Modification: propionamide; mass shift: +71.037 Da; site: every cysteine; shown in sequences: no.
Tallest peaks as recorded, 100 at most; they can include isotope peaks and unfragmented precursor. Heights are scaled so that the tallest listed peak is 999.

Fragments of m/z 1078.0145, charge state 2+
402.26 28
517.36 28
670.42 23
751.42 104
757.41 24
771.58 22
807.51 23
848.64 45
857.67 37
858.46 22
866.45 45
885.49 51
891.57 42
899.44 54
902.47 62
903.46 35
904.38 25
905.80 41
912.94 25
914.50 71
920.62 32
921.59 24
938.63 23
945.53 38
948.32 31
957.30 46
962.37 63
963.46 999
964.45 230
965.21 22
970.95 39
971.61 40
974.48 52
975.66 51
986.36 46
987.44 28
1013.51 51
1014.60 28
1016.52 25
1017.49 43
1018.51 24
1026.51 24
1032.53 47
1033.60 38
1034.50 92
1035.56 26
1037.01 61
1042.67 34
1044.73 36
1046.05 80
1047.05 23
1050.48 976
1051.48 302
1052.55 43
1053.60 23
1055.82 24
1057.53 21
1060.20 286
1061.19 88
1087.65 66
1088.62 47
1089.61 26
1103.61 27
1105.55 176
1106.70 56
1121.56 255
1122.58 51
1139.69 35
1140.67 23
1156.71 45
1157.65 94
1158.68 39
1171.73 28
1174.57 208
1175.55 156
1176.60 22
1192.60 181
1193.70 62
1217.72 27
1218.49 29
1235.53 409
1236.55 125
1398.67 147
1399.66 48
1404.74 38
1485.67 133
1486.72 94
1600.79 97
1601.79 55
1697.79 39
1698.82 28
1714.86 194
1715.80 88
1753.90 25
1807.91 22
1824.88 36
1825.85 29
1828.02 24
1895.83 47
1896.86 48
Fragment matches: y4 at 402.26; y5 at 517.36; y7 at 751.42; y8 at 866.45; y9 at 963.46; y10 at 1050.48; y11 at 1121.56; y12 at 1235.53; y13 at 1398.67; y14 at 1485.67; y15 at 1600.79; y16 at 1714.86; y17^2 at 914.50; y18^2 at 970.95; b6 at 670.42; b7 at 757.41; b8 at 920.62; b9 at 1034.50; b10 at 1105.55; b11 at 1192.60; b13 at 1404.74; b16 at 1753.90; b17 at 1824.88; b18 at 1895.83; y9-18 at 945.53; y10-18 at 1032.53; y11-18 at 1103.61; y12-17 at 1218.49; y16-17 at 1697.79; b8-18 at 902.47; b9-18 at 1016.52; b9-17 at 1017.49; b10-18 at 1087.65; b11-18 at 1174.57; y9 isotope at 964.45; b9-17 isotope at 1018.51; y10-18 isotope at 1033.60; b9 isotope at 1035.56; y10 isotope at 1051.48; b10 isotope at 1106.70; y11 isotope at 1122.58; b11 isotope at 1193.70; y12 isotope at 1236.55; y13 isotope at 1399.66; y14 isotope at 1486.72; y15 isotope at 1601.79; y16-17 isotope at 1698.82; y16 isotope at 1715.80; b17 isotope at 1825.85; b18 isotope at 1896.86
Matches:
- LTIINDSYNASPDSM(+15.99)DAALK (0.99)
Share of listed intensity explained: 73% | Bond coverage: 16 of 19 | Source protein: UDP-N-acetylmuramoyl-tripeptide--D-alanyl-D-alanine ligase (murF, Q182Y9) | Location: 331-350 | Species: Clostridioides difficile

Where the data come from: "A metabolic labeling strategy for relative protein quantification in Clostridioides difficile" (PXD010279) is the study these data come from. The sample was obtained from Clostridioides difficile 630. Experimental condition: strain: 630Δerm; material: cells; extract: cytosolic protein fraction; medium: brain heart infusion (BHI) complex medium; time: late exponential phase; internal standard: 15N-labelled cells grown on 15N-CDCM. Proteins were subjected to digestion with trypsin. Note that the data were acquired on LTQ Orbitrap Velos with CID fragmentation. Fragments were measured at unit resolution, so match them within 0.5 m/z.